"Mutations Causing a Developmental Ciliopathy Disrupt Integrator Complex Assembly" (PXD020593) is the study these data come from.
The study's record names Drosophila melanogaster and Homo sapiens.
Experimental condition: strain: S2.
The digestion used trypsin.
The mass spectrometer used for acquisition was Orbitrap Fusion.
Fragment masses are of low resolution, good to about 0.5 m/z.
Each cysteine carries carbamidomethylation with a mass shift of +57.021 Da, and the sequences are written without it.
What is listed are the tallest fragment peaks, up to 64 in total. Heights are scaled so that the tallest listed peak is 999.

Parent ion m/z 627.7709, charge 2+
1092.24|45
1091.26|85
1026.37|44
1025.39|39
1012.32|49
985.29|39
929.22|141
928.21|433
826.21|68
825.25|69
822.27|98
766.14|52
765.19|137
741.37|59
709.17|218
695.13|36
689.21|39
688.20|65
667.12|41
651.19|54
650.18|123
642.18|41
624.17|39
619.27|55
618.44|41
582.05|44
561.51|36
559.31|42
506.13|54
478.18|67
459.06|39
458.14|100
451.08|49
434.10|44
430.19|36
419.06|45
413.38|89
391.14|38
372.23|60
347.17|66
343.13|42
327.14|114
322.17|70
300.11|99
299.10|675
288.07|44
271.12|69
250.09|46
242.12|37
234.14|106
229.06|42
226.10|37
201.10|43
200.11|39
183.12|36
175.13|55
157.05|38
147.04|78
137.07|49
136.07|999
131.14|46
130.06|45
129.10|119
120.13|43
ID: YYYDGDMISK
Confidence in the match: 99%
Mods: none
Elemental formula: C57H79N11O19S
Calculated mass: 1253.5274 Da
Bonds covered: 8 of 9
Measured neutral mass: 1253.527 Da
Residues whose order the peaks leave open: G5-D6
Assigned peaks: {"129.10": "y1-H2O", "147.04": "y1", "234.14": "y2", "299.10": "a2", "327.14": "b2", "347.17": "y3", "478.18": "y4", "650.18": "y6", "651.19": "y6 13C", "765.19": "y7", "766.14": "y7 13C", "928.21": "y8", "929.22": "y8 13C", "1091.26": "y9", "1092.24": "y9 13C"}